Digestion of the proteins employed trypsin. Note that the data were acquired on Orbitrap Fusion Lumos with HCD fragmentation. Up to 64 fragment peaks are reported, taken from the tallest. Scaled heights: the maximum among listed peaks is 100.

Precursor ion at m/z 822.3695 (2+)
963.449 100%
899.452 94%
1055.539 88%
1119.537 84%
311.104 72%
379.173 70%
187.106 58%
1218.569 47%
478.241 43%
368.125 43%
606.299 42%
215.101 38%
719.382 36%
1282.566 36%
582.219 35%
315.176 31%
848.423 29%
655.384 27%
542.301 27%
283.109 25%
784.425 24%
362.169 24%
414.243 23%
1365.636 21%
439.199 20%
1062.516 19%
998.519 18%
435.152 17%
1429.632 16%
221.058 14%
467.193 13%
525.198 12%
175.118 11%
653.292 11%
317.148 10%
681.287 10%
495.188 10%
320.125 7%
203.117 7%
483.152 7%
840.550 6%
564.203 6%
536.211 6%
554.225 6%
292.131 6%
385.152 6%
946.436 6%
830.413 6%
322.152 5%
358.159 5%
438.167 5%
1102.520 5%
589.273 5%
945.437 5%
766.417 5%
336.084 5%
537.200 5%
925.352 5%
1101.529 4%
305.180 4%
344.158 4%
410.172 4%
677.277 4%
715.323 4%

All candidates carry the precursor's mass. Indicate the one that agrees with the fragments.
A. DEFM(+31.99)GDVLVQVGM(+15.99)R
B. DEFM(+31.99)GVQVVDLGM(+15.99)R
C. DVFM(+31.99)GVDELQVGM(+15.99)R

The answer is DVFM(+31.99)GVDELQVGM(+15.99)R, option C.

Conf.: probable
What each peak is:
ion	m/z
y1	175.12
a2	187.11
b2	215.10
internal M(+31.99)G	221.06
internal FM(+31.99)-CO	283.11
internal FM(+31.99)	311.10
y3-CH4SO	315.18
internal M(+31.99)GV	320.13
y2	322.15
b3-H2O	344.16
internal DEL	358.16
b3	362.17
internal FM(+31.99)G	368.13
y3	379.17
internal VFM(+31.99)	410.17
y4-CH4SO	414.24
internal M(+31.99)GVD	435.15
internal VFM(+31.99)G	467.19
y4	478.24
b4	525.20
y5-CH4SO	542.30
a5	554.23
b5-H2O	564.20
b5	582.22
y5-NH3	589.27
y5	606.30
a6	653.29
y6-CH4SO	655.38
b6	681.29
y12²⁺	715.32
y6	719.38
y7-CH4SO	784.43
y7-H2O	830.41
y7	848.42
y8-CH4SO	899.45
b8	925.35
y8-H2O	945.44
y8-H2O isotope	946.44
y8	963.45
y9-CH4SO	998.52
y10-CH4SO	1055.54
y9	1062.52
y10-H2O	1101.53
y10-NH3	1102.52
y10	1119.54
y11-CH4SO	1218.57
y11	1282.57
y12-CH4SO	1365.64
y12	1429.63